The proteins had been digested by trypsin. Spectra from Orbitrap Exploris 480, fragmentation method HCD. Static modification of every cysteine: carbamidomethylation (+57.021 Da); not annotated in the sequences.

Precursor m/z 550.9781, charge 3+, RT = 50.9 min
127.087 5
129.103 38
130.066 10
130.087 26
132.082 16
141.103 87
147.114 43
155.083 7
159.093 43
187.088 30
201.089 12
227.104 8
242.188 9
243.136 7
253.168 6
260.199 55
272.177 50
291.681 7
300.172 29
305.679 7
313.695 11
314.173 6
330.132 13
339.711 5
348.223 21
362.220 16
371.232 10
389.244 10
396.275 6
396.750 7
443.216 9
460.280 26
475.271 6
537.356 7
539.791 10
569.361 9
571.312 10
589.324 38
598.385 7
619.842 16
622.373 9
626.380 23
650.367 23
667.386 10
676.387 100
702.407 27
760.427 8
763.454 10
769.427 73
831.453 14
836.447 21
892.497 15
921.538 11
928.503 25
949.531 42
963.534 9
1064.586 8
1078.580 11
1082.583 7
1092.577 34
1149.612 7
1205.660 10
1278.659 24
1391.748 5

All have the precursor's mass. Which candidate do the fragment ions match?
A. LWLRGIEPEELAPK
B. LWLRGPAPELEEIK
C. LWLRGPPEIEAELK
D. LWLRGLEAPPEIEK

Answer: C

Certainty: 0.99
Peak annotations:
127.087: internal GP-CO
129.103: y1-H2O
130.087: y1-NH3
147.114: y1
155.083: internal GP
159.093: Imm-W
201.089: internal EA
227.104: internal PE
242.188: y2-H2O
243.136: internal EI
260.199: y2
272.177: a2
300.172: b2
313.695: b5++
314.173: internal IEA
330.132: internal EAE
362.220: b6++
371.232: y3-H2O
389.244: y3
443.216: internal EIEA
460.280: y4
475.271: b8++
569.361: b4
571.312: y5-H2O
589.324: y5
598.385: a5
619.842: y11++
626.380: b5
667.386: y12-H2O++
676.387: y12++
702.407: y6
760.427: y13-H2O++
769.427: y13++
831.453: y7
921.538: a8
928.503: y8
949.531: b8
1082.583: y10
1391.748: b12